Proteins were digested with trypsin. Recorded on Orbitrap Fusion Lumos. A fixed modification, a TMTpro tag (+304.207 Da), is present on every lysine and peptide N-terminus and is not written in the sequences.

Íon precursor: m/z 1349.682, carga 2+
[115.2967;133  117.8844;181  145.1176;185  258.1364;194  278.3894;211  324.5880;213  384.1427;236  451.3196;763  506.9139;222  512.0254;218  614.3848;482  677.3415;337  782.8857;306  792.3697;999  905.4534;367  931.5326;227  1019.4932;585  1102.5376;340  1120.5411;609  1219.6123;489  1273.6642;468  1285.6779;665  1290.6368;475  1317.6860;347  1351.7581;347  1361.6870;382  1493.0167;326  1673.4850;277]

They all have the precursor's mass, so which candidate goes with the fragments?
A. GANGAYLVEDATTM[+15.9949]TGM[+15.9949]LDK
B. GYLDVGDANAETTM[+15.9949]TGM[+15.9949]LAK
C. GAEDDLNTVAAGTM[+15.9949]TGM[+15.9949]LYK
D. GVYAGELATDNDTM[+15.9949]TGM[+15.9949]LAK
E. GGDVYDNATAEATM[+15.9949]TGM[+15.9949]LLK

Answer: C
Looking at matched b and y ions, we get 1 for A, 1 for B, 10 for C, 1 for D and 1 for E.

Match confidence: 0.99
Fragment matches:
451.3196: y(1)
614.3848: y(2)
677.3415: b(4)
792.3697: b(5)
905.4534: b(6)
931.5326: y(5)
1019.4932: b(7)
1102.5376: b(8)-18
1120.5411: b(8)
1219.6123: b(9)
1317.6860: precursor-64^2
1361.6870: b(11)